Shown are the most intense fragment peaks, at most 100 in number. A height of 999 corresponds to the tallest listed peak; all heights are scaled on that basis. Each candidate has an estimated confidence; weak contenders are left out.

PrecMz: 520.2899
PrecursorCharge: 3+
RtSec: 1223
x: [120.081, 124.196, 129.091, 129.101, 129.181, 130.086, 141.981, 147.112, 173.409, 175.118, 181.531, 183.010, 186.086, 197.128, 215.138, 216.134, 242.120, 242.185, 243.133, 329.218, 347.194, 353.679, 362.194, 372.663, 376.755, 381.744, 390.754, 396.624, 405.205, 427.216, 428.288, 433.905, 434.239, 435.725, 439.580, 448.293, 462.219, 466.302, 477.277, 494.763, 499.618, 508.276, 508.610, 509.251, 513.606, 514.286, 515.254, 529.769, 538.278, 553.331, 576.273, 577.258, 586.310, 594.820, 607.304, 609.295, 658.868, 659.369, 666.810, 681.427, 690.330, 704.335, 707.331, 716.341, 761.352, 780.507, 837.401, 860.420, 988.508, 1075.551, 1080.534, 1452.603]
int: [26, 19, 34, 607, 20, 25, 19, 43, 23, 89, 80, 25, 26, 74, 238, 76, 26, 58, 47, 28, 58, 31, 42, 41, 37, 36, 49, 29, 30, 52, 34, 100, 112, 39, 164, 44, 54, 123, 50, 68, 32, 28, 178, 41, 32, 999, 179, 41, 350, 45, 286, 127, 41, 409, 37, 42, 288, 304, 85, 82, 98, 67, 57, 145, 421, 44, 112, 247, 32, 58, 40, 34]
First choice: ELKLSKVGQGNTER, 99%
Calculated mass: 1557.8475 Da
Error: +0.3 ppm
Matched intensity: 62%
Cleavages seen: 11 of 13
Stretches of unproven order: G10-N11, T12-E13
Assigned peaks: y(1) at 175.118, internal GQ at 186.086, a(2) at 215.138, internal SK at 216.134, internal LK at 242.185, b(2) at 243.133, internal KLS at 329.218, y(7)-NH3++ at 372.663, b(7)-H2O++ at 390.754, y(3) at 405.205, internal LSKV at 428.288, y(12)+++ at 439.580, b(4)-H2O at 466.302, y(13)+++ at 477.277, y(9)++ at 494.763, parent-H2O+++ at 514.286, y(10)-NH3++ at 529.769, y(10)++ at 538.278, b(5)-H2O at 553.331, y(5) at 576.273, y(11)-NH3++ at 586.310, y(11)++ at 594.820, y(12)++ at 658.868, y(12)++ M+1 at 659.369, b(6)-H2O at 681.427, y(6) at 704.335, y(7) at 761.352, b(7)-H2O at 780.507, y(8) at 860.420, y(9) at 988.508, y(10) at 1075.551

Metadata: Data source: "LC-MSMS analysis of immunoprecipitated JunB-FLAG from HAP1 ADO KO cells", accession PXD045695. Sampled organism(s): Homo sapiens. The study asks whether N-terminal cysteine proteins are acetylated by NatA or oxidised by the oxygen-sensing enzyme ADO. Here, FLAG-tagged JunB was immunoprecipitated from ADO knockout HAP1 cells treated with control siRNA or siRNA against NAA10 or NAA20, with two biological replicates each. The JunB N-terminal acetylation status was then determined by LC-MS/MS. Cleavage enzyme: trypsin. For these measurements the instrument was Orbitrap Eclipse and fragmentation was done by HCD.